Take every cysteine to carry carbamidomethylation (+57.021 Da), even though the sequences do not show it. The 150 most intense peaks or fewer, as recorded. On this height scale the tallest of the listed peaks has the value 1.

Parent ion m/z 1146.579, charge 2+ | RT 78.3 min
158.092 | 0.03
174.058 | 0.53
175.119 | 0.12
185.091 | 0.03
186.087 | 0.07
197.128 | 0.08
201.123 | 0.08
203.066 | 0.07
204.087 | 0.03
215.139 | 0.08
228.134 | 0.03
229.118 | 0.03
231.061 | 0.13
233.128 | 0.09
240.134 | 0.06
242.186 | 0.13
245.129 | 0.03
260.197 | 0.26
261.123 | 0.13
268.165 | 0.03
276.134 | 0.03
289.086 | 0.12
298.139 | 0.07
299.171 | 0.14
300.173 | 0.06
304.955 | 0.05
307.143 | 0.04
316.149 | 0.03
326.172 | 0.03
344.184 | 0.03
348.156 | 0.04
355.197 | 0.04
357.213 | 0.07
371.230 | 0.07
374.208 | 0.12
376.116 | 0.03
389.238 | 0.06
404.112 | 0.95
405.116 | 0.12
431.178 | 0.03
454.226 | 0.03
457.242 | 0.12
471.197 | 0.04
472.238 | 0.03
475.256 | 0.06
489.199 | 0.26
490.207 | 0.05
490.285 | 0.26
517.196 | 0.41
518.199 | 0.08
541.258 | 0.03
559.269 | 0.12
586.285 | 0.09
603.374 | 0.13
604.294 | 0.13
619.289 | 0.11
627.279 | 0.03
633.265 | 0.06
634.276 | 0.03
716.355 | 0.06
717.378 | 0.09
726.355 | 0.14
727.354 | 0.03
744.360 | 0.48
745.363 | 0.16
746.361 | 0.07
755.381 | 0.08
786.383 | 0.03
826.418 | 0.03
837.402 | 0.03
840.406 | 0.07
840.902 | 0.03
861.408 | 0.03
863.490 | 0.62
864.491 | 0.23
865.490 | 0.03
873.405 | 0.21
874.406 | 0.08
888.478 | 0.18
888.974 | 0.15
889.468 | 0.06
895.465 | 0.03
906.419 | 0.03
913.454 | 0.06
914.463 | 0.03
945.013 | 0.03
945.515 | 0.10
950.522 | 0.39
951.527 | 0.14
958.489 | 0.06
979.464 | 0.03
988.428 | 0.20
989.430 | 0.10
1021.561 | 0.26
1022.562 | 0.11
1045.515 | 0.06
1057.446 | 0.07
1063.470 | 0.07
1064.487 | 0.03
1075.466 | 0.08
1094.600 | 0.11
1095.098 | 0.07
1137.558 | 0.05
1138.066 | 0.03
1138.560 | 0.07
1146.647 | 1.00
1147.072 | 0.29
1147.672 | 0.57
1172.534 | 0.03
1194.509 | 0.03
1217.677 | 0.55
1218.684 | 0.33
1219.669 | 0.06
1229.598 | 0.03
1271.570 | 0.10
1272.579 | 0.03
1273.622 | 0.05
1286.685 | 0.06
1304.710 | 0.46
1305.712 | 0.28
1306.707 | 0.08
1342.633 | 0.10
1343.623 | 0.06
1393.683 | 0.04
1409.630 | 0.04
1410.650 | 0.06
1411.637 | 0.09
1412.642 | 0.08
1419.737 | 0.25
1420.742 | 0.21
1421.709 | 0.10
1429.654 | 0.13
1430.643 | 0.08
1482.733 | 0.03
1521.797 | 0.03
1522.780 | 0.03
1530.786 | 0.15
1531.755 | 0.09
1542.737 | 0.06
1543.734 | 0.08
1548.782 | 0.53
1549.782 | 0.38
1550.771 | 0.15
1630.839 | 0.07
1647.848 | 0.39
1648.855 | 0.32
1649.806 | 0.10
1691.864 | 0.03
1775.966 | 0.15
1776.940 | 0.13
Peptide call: (ac)-MDDIKVEDSPVASPYLTEIK (prob. 90%)
Modifications: acetylation on the N-terminus
Formula: C101H162N22O36S
Calculated mass: 2291.1243 Da
Bond coverage: 16 of 19
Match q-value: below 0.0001
Protein: K Homology domain-containing protein (DPMN_083149, A0A9D4BAU4)
Residues: 1-20
Taxon: Dreissena polymorpha
Measured neutral mass: 2291.143 Da
Identified fragments:
- y(2)+, 260.20
- y(3)+, 389.24
- y(4)+, 490.29
- y(5)+, 603.37
- y(7)+, 863.49
- y(8)+, 950.52
- y(9)+, 1021.56
- y(11)+, 1217.68
- y(12)+, 1304.71
- y(13)+, 1419.74
- y(14)+, 1548.78
- y(15)+, 1647.85
- y(16)+, 1775.97
- y(16)++, 888.48
- y(17)++, 945.01
- b(1)+, 174.06
- b(2)+, 289.09
- b(3)+, 404.11
- b(4)+, 517.20
- b(6)+, 744.36
- b(7)+, 873.41
- b(8)+, 988.43
- b(9)+, 1075.47
- b(11)+, 1271.57
- b(12)+, 1342.63
- b(13)+, 1429.65
- y(2)-H2O+, 242.19
- y(3)-H2O+, 371.23
- y(12)-H2O+, 1286.69
- y(14)-H2O+, 1530.79
- y(14)-NH3+, 1531.76
- y(15)-NH3+, 1630.84
- b(5)-H2O+, 627.28
- b(6)-H2O+, 726.36
- b(9)-H2O+, 1057.45
- b(13)-H2O+, 1411.64
- a(3)+, 376.12
- a(4)+, 489.20
- precursor-H2O++, 1137.56
- internal-SP, 185.09
- internal-PV, 197.13
- internal-DI-CO, 201.12
- internal-DS, 203.07
- internal-LT, 215.14
- internal-DI, 229.12
- internal-DD, 231.06
- internal-PY-CO, 233.13
- internal-PY, 261.12
- internal-PVA, 268.17
- internal-LTE-H2O, 326.17
- internal-LTE, 344.18
- internal-SPY, 348.16
- internal-SPVA, 355.20
- internal-DIK, 357.21
- internal-PYL, 374.21
- internal-VEDS, 431.18
- internal-DDIK, 472.24
- internal-PYLT, 475.26
- internal-PYLTE, 604.29
- internal-PYLTEI, 717.38
- b(3)+ isotope, 405.12
- a(4)+ isotope, 490.21
- b(4)+ isotope, 518.20
- b(6)-H2O+ isotope, 727.35
- b(6)+ isotope, 745.36
- b(6)+ 2nd isotope, 746.36
- y(7)+ isotope, 864.49
- y(7)+ 2nd isotope, 865.49
- b(7)+ isotope, 874.41
- y(16)++ isotope, 888.97
- y(16)++ 2nd isotope, 889.47
- y(8)+ isotope, 951.53
- b(8)+ isotope, 989.43
- y(9)+ isotope, 1022.56
- precursor-H2O++ isotope, 1138.07
- precursor-H2O++ 2nd isotope, 1138.56
- y(11)+ isotope, 1218.68
- b(11)+ isotope, 1272.58
- y(12)+ isotope, 1305.71
- y(12)+ 2nd isotope, 1306.71
- b(13)-H2O+ isotope, 1412.64
- y(13)+ isotope, 1420.74
- y(14)+ isotope, 1549.78
- y(15)+ isotope, 1648.86

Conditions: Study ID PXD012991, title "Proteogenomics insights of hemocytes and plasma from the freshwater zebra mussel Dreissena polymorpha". Sample source (organism): Dreissena polymorpha. The sample was digested using trypsin. For these measurements the instrument was Q Exactive.